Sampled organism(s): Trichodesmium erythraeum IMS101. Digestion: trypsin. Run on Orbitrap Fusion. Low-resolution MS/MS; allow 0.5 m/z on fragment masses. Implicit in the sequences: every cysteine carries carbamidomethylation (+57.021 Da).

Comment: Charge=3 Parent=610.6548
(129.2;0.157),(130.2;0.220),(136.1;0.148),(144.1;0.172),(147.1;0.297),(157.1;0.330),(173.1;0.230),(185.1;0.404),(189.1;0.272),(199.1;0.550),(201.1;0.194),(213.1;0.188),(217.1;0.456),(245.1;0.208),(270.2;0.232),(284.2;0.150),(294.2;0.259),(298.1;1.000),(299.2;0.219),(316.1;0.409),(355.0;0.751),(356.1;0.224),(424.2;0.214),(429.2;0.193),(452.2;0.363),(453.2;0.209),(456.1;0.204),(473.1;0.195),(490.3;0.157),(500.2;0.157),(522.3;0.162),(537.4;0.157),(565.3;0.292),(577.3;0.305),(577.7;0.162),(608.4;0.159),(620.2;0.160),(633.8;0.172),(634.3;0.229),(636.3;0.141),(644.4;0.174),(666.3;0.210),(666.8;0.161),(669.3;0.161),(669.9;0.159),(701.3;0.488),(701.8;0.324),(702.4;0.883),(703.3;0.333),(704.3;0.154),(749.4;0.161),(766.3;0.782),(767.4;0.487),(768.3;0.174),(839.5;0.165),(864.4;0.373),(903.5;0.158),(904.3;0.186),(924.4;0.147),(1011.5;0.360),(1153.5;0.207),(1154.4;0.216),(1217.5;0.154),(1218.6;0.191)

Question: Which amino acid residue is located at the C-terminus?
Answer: Residue: lysine (K).

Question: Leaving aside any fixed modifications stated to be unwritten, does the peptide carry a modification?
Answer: Yes, the following: oxidation on M13.

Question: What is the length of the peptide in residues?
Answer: Its length is 17 residues.

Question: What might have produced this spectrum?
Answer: DTVLALGGSLHPM(+15.99)EVFK
Probability: 0.99

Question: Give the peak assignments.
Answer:
b3-18	298.1
y6	766.3
b2-18	199.1
y13^2	701.3
y6 iso1	767.4
b2	217.1
b3	316.1
y7^2	452.2
y1	147.1
a2	189.1
y2	294.2
y12^2	666.3
b4	429.2
y4	522.3
y5	669.3
y7	903.5
y1-18	129.2
b5	500.2
y11	1217.5

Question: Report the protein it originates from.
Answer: oligopeptidase A (Tery_4649, Q10VV5), residues 663 to 679.

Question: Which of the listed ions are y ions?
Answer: y1, y2, y4, y5, y6, y7, y11, y12 and y13.

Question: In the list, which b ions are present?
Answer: b2, b3, b4 and b5.

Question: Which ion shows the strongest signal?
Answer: The identity of the m/z 298.1 peak is b3-18: the first 3 residues (DTV), charge 1+ after loss of water.